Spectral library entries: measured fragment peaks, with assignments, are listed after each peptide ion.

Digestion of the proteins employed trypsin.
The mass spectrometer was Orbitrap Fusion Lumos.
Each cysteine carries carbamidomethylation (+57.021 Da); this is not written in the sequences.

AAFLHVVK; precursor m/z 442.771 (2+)
110.071 -> I=26 = immonium H
115.078 -> I=5
115.086 -> I=67 = a2
115.095 -> I=7
120.081 -> I=100 = immonium F
129.102 -> I=18 = y1-H2O
130.086 -> I=22 = y1-NH3
134.252 -> I=3
136.075 -> I=3
143.073 -> I=2
143.081 -> I=28 = b2
147.112 -> I=37 = y1
164.428 -> I=3
169.133 -> I=7
187.144 -> I=4
191.118 -> I=18 = internal-AF-CO
199.180 -> I=18
209.140 -> I=17 = internal-HV-CO
219.112 -> I=8 = internal-AF
233.164 -> I=16
237.134 -> I=33 = internal-HV
241.657 -> I=9 = y4++
246.181 -> I=13 = y2
251.150 -> I=25 = internal-LH
251.316 -> I=3
258.145 -> I=6
285.154 -> I=6
290.150 -> I=9 = b3
308.169 -> I=4
318.190 -> I=7
336.204 -> I=10 = internal-HVV
345.248 -> I=25 = y3
350.217 -> I=33 = internal-LHV
374.242 -> I=6
398.217 -> I=69 = internal-FLH
449.288 -> I=11 = internal-LHVV
469.280 -> I=7
482.307 -> I=61 = y4
497.288 -> I=34 = internal-FLHV
512.298 -> I=5 = a5
540.297 -> I=6 = b5
568.326 -> I=9
595.394 -> I=53 = y5
597.371 -> I=6
611.369 -> I=4 = a6
639.367 -> I=18 = b6
658.387 -> I=6
659.392 -> I=6
742.461 -> I=78 = y6
813.499 -> I=32 = y7
Confidence: 99%

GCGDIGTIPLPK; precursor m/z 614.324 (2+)
101.071 -> I=3
127.050 -> I=2
129.066 -> I=5
129.091 -> I=2
129.102 -> I=29 = y1-H2O
132.080 -> I=3
136.075 -> I=5
147.112 -> I=2 = y1
159.091 -> I=2
175.119 -> I=5
183.149 -> I=2
184.072 -> I=5
185.164 -> I=2
187.086 -> I=3
190.064 -> I=6 = a2
199.180 -> I=7
201.032 -> I=9
211.144 -> I=2
218.035 -> I=2
218.058 -> I=16 = b2
226.155 -> I=6 = y2-H2O
227.175 -> I=10
244.165 -> I=38 = y2
249.160 -> I=2
254.150 -> I=2
260.139 -> I=23
275.080 -> I=4 = b3
288.134 -> I=15
298.154 -> I=3
312.191 -> I=2 = internal-TIP
315.182 -> I=2
333.087 -> I=6 = internal-CGD
355.068 -> I=4
357.249 -> I=2 = y3
369.214 -> I=2 = internal-GTIP
372.098 -> I=3 = b4-H2O
390.107 -> I=10 = b4
411.260 -> I=2 = y8-NH3++
426.195 -> I=2
454.301 -> I=38 = y4
458.168 -> I=3
461.315 -> I=2
461.812 -> I=2
475.197 -> I=5 = a5
503.193 -> I=3 = b5
539.277 -> I=3
557.290 -> I=1
567.386 -> I=3 = y5
660.329 -> I=4
668.432 -> I=3 = y6
707.442 -> I=2 = y7-H2O
714.487 -> I=5
725.454 -> I=30 = y7
756.333 -> I=2 = b8-H2O
788.386 -> I=8
794.523 -> I=2
811.538 -> I=100
838.539 -> I=11 = y8
901.472 -> I=13
939.632 -> I=30
953.566 -> I=4 = y9
992.576 -> I=2 = y10-H2O
1000.538 -> I=13
1010.587 -> I=21 = y10
Confidence: 99%